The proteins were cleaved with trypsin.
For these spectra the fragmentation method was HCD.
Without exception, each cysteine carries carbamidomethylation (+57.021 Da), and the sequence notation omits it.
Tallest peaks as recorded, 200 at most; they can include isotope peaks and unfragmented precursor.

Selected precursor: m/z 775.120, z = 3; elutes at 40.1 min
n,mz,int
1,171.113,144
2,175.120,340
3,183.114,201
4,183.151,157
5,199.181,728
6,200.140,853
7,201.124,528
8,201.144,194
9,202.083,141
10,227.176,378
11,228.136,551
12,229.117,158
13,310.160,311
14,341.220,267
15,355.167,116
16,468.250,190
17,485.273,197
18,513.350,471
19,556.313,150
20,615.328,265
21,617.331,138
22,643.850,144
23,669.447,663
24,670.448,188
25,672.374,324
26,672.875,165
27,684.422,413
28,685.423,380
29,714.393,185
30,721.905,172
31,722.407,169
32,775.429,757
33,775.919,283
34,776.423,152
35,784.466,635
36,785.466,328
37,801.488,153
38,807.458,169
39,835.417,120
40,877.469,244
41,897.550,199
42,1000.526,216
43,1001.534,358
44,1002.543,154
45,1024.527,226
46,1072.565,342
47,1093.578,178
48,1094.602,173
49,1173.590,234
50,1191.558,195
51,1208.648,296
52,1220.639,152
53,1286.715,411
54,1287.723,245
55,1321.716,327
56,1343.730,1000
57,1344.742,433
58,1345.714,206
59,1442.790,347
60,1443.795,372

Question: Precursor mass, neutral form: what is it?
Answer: In daltons, 2322.338, from (m/z − 1.00728) × 3.

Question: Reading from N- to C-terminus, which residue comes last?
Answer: R (arginine).

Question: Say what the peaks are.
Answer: y12 at 1343.730, y3-NH3^2+ at 200.140, a2 at 199.181, y6 at 669.447, y7 at 784.466, int. LN at 228.136, int. IN[Deamidated]-CO at 201.124, y4 at 513.350, y12 13C at 1344.742, y11 at 1286.715, b2 at 227.176, y13 13C at 1443.795, y13 at 1442.790, y1 at 175.120, y7 13C at 785.466, y12^2+ at 672.374, b3 at 341.220, y11 13C at 1287.723, y8 at 897.550, b5 at 485.273, b5-NH3 at 468.250, y6 13C at 670.448, y13^2+ at 721.905, y13^2+ 13C at 722.407, y12^2+ 13C at 672.875, int. IN[Deamidated] at 229.117, int. GL at 171.113, y11^2+ at 643.850, int. NS at 202.083

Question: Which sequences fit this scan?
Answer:
* ILNSGLLAVVGPYEIN[Deamidated]GVPLKR (secure, 99%)

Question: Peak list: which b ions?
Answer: b2, b3 and b5.

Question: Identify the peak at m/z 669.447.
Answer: m/z: 669.447 | Ion: y6 | Description: the last 6 residues (GVPLKR), charge 1+